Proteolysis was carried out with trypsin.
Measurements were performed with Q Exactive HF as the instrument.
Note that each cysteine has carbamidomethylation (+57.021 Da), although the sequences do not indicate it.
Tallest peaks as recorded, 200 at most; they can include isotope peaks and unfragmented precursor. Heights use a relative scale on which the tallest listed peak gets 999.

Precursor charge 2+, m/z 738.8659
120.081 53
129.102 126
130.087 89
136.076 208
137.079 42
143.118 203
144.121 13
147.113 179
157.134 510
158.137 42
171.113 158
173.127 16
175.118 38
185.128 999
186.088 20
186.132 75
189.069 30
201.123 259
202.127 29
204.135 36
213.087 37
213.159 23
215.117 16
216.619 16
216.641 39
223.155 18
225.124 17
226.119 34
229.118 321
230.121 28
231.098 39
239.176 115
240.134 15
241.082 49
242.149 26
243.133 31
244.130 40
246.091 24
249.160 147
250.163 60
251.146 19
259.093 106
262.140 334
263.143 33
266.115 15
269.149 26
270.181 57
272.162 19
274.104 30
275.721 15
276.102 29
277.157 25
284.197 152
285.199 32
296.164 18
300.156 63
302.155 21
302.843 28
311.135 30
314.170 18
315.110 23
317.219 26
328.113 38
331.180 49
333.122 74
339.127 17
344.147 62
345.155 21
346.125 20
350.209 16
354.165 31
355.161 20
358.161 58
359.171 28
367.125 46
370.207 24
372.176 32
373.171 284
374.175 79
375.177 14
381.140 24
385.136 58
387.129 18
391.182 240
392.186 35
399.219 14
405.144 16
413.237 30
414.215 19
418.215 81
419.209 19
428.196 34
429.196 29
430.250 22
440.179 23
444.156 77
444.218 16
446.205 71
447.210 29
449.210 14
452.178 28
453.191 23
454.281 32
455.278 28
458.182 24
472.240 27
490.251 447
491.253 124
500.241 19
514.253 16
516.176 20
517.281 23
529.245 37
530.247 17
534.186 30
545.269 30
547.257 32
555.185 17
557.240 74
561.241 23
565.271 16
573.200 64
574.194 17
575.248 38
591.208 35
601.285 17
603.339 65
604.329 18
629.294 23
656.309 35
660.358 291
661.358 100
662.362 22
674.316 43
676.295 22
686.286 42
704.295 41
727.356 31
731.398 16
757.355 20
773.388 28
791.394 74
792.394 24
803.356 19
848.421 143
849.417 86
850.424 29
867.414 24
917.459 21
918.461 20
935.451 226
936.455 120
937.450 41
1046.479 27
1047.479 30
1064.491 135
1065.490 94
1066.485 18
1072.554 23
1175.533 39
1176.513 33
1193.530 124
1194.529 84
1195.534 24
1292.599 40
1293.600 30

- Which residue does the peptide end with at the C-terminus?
  Lysine, i.e. K.

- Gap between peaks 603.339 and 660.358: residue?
  That is a gap of 57.019, so it matches glycine (G) (residue mass 57.021).

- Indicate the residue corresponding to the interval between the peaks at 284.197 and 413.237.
  A difference of 129.040 is observed; it matches glutamate (E), residue mass 129.043.

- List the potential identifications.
  LAVEESGMGIVEDK, probability 99%

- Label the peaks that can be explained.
  y1-H2O 129.102, y1-NH3 130.087, internal AV-CO 143.118, internal AV-CO iso1 144.121, y1 147.113, a2 157.134, a2 iso1 158.137, internal AV 171.113, b2 185.128, b2 iso1 186.132, internal GM 189.069, internal VE-CO 201.123, internal VE-CO iso1 202.127, internal IV 213.159, internal VE 229.118, internal VE iso1 230.121, internal EE-CO 231.098, internal EE-H2O 241.082, y2-H2O 244.130, internal GMG 246.091, internal EE 259.093, y2 262.140, y2 iso1 263.143, internal GIV 270.181, internal ESG 274.104, internal SGM 276.102, b3 284.197, b3 iso1 285.199, internal AVE 300.156, internal MGI 302.155, internal EES-H2O 328.113, internal SGMG 333.122, internal VED 344.147, internal EES 346.125, internal VEE 358.161, y3-H2O 373.171, y3-H2O iso1 374.175, y3-H2O iso2 375.177, y3 391.182, y3 iso1 392.186, internal ESGM 405.144, b4 413.237, internal AVEE 429.196, y4-H2O 472.240, y4 490.251, y4 iso1 491.253, y5 603.339, y6 660.358, y6 iso1 661.358, y6 iso2 662.362, y7-H2O 773.388, y7 791.394, y7 iso1 792.394, y8 848.421, y8 iso1 849.417, y8 iso2 850.424, y9 935.451, y9 iso1 936.455, y10-H2O 1046.479, y10-NH3 1047.479, y10 1064.491, y10 iso1 1065.490, y10 iso2 1066.485, y11-H2O 1175.533, y11-NH3 1176.513, y11 1193.530, y11 iso1 1194.529, y11 iso2 1195.534, y12 1292.599, y12 iso1 1293.600

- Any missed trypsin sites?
  There are none.

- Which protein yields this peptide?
  Aldehyde-alcohol dehydrogenase (adhE, B4EXR9, Proteus mirabilis), residues 52 to 65.